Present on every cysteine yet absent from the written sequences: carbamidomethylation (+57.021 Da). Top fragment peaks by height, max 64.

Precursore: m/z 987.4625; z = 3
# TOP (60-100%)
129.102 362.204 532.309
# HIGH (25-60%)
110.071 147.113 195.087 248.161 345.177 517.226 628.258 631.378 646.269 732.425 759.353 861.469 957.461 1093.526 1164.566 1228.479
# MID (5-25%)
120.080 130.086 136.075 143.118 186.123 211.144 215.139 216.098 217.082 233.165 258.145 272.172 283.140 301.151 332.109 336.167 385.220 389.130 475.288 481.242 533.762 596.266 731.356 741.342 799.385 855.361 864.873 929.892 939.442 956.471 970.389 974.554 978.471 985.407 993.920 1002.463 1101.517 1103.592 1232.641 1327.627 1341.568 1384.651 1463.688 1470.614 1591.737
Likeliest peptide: TDDGKEIPTHFQEDDEEIETVGINTK, near certain
Mods: none; Theoretical neutral mass: 2959.3571 Da; Precursor mass error: +2.9 ppm; Cleavages seen: 19 of 25
Peak labels: y5 (532.309), y1-18 (129.102), y3 (362.204), immonium H (110.071), b6 (646.269), b7 (759.353), y7 (732.425), y8 (861.469), b9 (957.461), y1 (147.113), y6 (631.378), y2 (248.161), b5 (517.226), y3-17 (345.177), b6-18 (628.258), b2 (217.082), b17^2 (993.920), immonium F (120.080), y4 (475.288), y9 (974.554), internal IP (211.144), internal GK (186.123), internal NT (216.098), y19^2 (1101.517), b7-18 (741.342), b3 (332.109), y17^2 (1002.463), b9-18 (939.442), b17-17^2 (985.407), y14 (1591.737), internal DGK (301.151), internal PTH (336.167), a7 (731.356), y5-17^2 (258.145), y11 (1232.641), b4 (389.130), b15^2 (864.873), y1-17 (130.086), y10 (1103.592)

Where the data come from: The sample under study is from Prevotella intermedia ATCC 25611 = DSM 20706. Conditions of this sample: strain: ATCC 25611; medium: brain-heart infusion and tryptic soy broth with hemin, vitamin K and cysteine; time: 24 h growth. The proteins were cleaved with trypsin. The instrument used was Orbitrap Fusion Lumos.